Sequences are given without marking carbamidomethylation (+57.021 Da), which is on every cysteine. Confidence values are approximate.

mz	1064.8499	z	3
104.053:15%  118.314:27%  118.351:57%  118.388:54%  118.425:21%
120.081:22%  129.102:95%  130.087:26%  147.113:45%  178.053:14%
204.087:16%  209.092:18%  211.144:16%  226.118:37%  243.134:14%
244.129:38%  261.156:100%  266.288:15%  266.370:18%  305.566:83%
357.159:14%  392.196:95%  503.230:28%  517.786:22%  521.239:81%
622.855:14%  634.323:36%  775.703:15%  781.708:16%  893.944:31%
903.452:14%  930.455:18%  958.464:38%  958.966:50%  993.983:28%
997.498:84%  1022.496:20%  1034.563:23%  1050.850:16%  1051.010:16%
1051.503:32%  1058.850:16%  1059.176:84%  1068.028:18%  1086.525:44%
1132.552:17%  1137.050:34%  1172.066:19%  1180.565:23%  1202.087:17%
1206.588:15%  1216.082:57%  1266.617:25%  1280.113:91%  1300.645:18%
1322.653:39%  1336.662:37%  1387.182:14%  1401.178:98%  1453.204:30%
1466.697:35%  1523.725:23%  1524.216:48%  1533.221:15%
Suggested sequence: SDLSRELEEISERLEEAGGATSAQIEMNK
Estimated probability: 99%
Chemical formula: C130H218N38O53S; Mass error: +0.8 ppm; Bond coverage: 16 of 28; Measured neutral mass: 3191.528 Da; Stretches of unproven order: S1-D2, L3-E8, E9-E15
Ion assignments: 147.113 [y1] | 261.156 [y2] | 392.196 [y3] | 521.239 [y4] | 634.323 [y5] | 1206.588 [y12] | 997.498 [y27(3+)] | 930.455 [b8] | 893.944 [b15(2+)] | 958.464 [b16(2+)] | 993.983 [b17(2+)] | 1022.496 [b18(2+)] | 1051.010 [b19(2+)] | 1086.525 [b20(2+)] | 1137.050 [b21(2+)] | 1180.565 [b22(2+)] | 1216.082 [b23(2+)] | 1280.113 [b24(2+)] | 1336.662 [b25(2+)] | 1401.178 [b26(2+)] | 1466.697 [b27(2+)] | 1523.725 [b28(2+)] | 129.102 [y1-H2O] | 130.087 [y1-NH3] | 244.129 [y2-NH3] | 503.230 [y4-H2O] | 1387.182 [y25-NH3(2+)] | 1058.850 [prec-H2O(3+)] | 1059.176 [prec-NH3(3+)] | 243.134 [int. EL] | 104.053 [imm M] | 958.966 [b16(2+) iso1] | 1051.503 [b19(2+) iso1] | 1524.216 [b28(2+) iso1]

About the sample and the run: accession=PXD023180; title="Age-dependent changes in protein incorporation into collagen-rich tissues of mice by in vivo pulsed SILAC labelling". The sample under study is from Mus musculus. Experimental condition: treatment: pulsed SILAC heavy lysine diet. The proteins underwent trypsin digestion. Precursor fragmentation: HCD.